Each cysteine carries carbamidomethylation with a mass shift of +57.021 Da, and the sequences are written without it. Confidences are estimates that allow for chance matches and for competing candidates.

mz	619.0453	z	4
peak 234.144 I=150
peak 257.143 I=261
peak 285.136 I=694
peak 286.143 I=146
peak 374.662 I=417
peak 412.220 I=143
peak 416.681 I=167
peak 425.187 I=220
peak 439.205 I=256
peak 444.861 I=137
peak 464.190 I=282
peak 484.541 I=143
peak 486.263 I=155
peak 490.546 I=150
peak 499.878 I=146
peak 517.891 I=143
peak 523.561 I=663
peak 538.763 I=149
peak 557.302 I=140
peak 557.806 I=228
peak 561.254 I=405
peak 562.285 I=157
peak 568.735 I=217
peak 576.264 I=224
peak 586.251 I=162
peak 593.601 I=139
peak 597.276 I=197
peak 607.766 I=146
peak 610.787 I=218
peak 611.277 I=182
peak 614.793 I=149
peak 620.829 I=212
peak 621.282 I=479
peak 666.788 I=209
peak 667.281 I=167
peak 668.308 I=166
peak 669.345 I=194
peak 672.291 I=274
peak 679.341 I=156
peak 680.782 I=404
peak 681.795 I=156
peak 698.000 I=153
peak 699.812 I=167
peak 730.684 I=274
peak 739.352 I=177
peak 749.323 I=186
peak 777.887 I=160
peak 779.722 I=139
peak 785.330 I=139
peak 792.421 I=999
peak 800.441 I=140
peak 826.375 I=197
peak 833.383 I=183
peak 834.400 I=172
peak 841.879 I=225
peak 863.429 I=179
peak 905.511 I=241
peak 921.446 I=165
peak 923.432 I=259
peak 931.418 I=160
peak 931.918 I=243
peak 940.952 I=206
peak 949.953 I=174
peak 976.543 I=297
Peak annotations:
| m/z | ion |
|---|---|
| 792.421 | y(7) |
| 285.136 | b(2) |
| 523.561 | b(15)(3+) |
| 374.662 | b(7)(2+) |
| 561.254 | b(16)(3+) |
| 680.782 | b(13)(2+) |
| 976.543 | y(9) |
| 464.190 | int(PGHGD) |
| 257.143 | a(2) |
| 439.205 | b(4) |
| 931.918 | b(18)-H2O(2+)+i |
| 905.511 | y(8) |
| 576.264 | b(5) |
| 425.187 | b(8)(2+) |
| 568.735 | b(11)(2+) |
| 940.952 | y(18)-NH3(2+) |
| 669.345 | y(12)(2+) |
| 749.323 | b(14)(2+) |
| 863.429 | y(16)(2+) |
| 931.418 | b(18)-H2O(2+) |
| 698.000 | y(20)(3+) |
| 234.144 | y(2) |
| 614.793 | parent-NH3(4+) |
| 499.878 | b(14)(3+) |
| 412.220 | int(PTVN) |
| 557.302 | y(10)(2+) |
| 593.601 | b(17)(3+) |
Rank 1: HFPGHGDTATDSHHALPTVNFSK
Match probability: 99%
Lower-ranked matches: nothing close
Modifications: none
Chemical formula: C109H157N33O34
Calculated monoisotopic mass: 2472.1571 Da
Precursor mass error: -2.0 ppm
Intensity explained: 53%
Backbone bonds with an ion: 13 of 22
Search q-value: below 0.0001

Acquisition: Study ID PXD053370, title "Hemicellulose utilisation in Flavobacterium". Taxonomy: Flavobacterium sp. F52. Sample conditions: strain: DSM2064 (UW101); material: whole cells; medium: minimal A medium with glucose. Protease for the digest: trypsin. Instrument used: Orbitrap Fusion.